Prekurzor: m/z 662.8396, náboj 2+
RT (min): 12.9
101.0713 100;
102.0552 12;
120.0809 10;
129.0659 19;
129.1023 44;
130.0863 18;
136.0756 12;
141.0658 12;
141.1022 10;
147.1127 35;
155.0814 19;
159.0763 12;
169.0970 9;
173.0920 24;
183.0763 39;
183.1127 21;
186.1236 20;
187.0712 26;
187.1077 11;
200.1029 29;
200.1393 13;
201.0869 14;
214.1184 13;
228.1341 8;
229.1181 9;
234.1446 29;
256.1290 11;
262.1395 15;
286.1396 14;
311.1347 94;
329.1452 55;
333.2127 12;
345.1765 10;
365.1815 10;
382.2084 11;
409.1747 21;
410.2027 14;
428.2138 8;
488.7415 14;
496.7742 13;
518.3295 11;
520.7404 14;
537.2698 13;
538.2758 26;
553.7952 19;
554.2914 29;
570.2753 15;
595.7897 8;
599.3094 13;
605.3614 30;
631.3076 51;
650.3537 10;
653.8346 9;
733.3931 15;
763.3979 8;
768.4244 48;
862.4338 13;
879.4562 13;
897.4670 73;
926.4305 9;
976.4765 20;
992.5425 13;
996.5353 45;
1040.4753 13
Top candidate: EAQVEYSK[+57.0215]VSK
Est. probability: 90%
Modified residues: carbamidomethylation on K8 | Formula: C57H93N15O21 | Mass error: -1.8 ppm | Share of listed intensity explained: 63% | Bond coverage: 9 of 10 | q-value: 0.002
What each peak is:
101.0713 100 <Q immonium>;
102.0552 12 <a1>;
120.0809 10 <unassigned>;
129.0659 19 <unassigned>;
129.1023 44 <y1-H2O>;
130.0863 18 <y1-NH3>;
136.0756 12 <Y immonium>;
141.0658 12 <unassigned>;
141.1022 10 <unassigned>;
147.1127 35 <y1>;
155.0814 19 <unassigned>;
159.0763 12 <unassigned>;
169.0970 9 <int. VS-H2O>;
173.0920 24 <a2>;
183.0763 39 <b2-H2O>;
183.1127 21 <unassigned>;
186.1236 20 <unassigned>;
187.0712 26 <unassigned>;
187.1077 11 <int. VS>;
200.1029 29 <int. AQ>;
200.1393 13 <int. QV-CO>;
201.0869 14 <b2>;
214.1184 13 <unassigned>;
228.1341 8 <int. QV>;
229.1181 9 <int. VE>;
234.1446 29 <y2>;
256.1290 11 <unassigned>;
262.1395 15 <unassigned>;
286.1396 14 <unassigned>;
311.1347 94 <b3-H2O>;
329.1452 55 <b3>;
333.2127 12 <y3>;
345.1765 10 <unassigned>;
365.1815 10 <unassigned>;
382.2084 11 <unassigned>;
409.1747 21 <unassigned>;
410.2027 14 <b4-H2O>;
428.2138 8 <b4>;
488.7415 14 <unassigned>;
496.7742 13 <unassigned>;
518.3295 11 <y4>;
520.7404 14 <unassigned>;
537.2698 13 <b9-H2O^2+>;
538.2758 26 <unassigned>;
553.7952 19 <y9-H2O^2+>;
554.2914 29 <y9-NH3^2+>;
570.2753 15 <unassigned>;
595.7897 8 <unassigned>;
599.3094 13 <unassigned>;
605.3614 30 <y5>;
631.3076 51 <unassigned>;
650.3537 10 <unassigned>;
653.8346 9 <precursor-H2O^2+>;
733.3931 15 <unassigned>;
763.3979 8 <unassigned>;
768.4244 48 <y6>;
862.4338 13 <unassigned>;
879.4562 13 <y7-H2O>;
897.4670 73 <y7>;
926.4305 9 <unassigned>;
976.4765 20 <unassigned>;
992.5425 13 <unassigned>;
996.5353 45 <y8>;
1040.4753 13 <unassigned>

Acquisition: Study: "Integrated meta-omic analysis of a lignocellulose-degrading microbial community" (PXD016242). The peptides result from digestion with trypsin. MS/MS on Q Exactive, fragmentation by HCD.